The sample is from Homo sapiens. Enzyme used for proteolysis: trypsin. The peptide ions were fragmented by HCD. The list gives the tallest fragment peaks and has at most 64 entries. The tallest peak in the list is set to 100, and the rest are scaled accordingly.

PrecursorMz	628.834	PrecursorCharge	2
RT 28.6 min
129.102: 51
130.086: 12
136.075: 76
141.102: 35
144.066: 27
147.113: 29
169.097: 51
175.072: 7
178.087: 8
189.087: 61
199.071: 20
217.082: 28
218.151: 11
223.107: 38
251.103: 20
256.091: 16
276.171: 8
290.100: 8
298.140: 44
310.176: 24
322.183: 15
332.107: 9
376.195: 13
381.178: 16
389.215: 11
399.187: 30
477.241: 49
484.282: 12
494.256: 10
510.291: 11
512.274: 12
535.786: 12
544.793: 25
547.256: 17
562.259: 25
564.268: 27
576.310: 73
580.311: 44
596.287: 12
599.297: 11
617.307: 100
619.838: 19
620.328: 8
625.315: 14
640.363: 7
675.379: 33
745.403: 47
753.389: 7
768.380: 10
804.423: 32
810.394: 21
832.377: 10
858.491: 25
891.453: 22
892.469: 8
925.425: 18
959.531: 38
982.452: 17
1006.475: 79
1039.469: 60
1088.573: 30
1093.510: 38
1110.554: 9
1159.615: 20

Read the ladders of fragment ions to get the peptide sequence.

Precursor at m/z 628.834 and 2+, hence neutral mass 1255.653 Da.

The y series is read from the C-terminus and starts from water plus a proton (19.018):
y1 147.113: +128.095 = K
y2 218.151: +71.038 = A
y4 389.215: +171.064 = a mass that would fit G + N
y6 617.307: +228.092 = a mass that would fit D + L/I, or E + V, or M + P, or N + N
y7 745.403: +128.096 = K
y8 858.491: +113.088 = L/I
y9 959.531: +101.040 = T
y10 1088.573: +129.042 = E
y11 1159.615: +71.042 = A
Intact peptide (MH+) less the final y ion: 97.05 = P

The b series goes from the N-terminus, and its starting value is a proton (1.007):
b2 169.097: +168.090 = a mass that would fit A + P
b3 298.140: +129.043 = E
b4 399.187: +101.047 = T
b5 512.274: +113.087 = L/I
b6 640.363: +128.089 = K
b 1110.554: +470.191 = residues not identified by this step
Whole peptide (MH+, less water) minus the last b ion: 128.10 = K

Together the steps give PAETLK[gap 228.092][gap 171.064]AK, with each open stretch written as its mass. L = Leu or Ile.

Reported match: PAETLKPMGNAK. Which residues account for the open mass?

PM accounts for the 228.092 gap (calc. 228.093).
GN accounts for the 171.064 gap (calc. 171.064).
Calculated mass 1255.659 Da; observed 1255.653 Da.

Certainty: 0.99
Marked peaks: 147.113: y1; 218.151: y2; 389.215: y4; 617.307: y6; 745.403: y7; 858.491: y8; 959.531: y9; 1088.573: y10; 544.793: y10^2+; 1159.615: y11; 580.311: y11^2+; 169.097: b2; 298.140: b3; 399.187: b4; 512.274: b5; 640.363: b6; 1110.554: b11; 129.102: y1-18; 130.086: y1-17; 535.786: y10-18^2+; 381.178: b4-18; 494.256: b5-18; 141.102: a2; 620.328: precursor-17^2+